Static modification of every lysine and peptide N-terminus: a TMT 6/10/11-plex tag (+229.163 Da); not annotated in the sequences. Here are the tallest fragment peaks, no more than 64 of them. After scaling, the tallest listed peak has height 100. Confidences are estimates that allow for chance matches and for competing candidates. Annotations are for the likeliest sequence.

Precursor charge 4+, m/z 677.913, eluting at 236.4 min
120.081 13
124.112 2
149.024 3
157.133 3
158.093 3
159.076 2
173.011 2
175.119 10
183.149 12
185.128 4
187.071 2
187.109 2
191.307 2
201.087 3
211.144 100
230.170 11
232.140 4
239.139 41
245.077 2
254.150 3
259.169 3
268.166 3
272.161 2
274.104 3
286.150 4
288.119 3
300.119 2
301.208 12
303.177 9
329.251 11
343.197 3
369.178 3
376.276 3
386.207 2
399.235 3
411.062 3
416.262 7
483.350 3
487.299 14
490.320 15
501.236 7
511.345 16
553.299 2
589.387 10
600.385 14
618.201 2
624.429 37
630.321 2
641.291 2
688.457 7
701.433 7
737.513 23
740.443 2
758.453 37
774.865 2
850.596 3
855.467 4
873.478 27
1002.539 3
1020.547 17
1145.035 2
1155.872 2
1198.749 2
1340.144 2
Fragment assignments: 376.28 y1 | 490.32 y2 | 589.39 y3 | 688.46 y4 | 301.21 b1 | 511.35 b3 | 624.43 b4 | 737.51 b5 | 850.60 b6 | 483.35 a3 | 288.12 TGE internal | 230.17 intact tag
Rank 1: APLLIIAEDVTGEALATLVVNK
Certainty: strong, 90%
Mods: only the fixed ones
Molecular formula: C118[13C]8H216N26[15N]2O36
Bond coverage: 9 of 21
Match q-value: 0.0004
Stretches of unproven order: P2-L3, A7-L18

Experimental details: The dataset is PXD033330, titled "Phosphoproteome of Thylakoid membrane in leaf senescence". Organism(s): Arabidopsis thaliana. Protease: trypsin. The mass spectrometer was Q Exactive.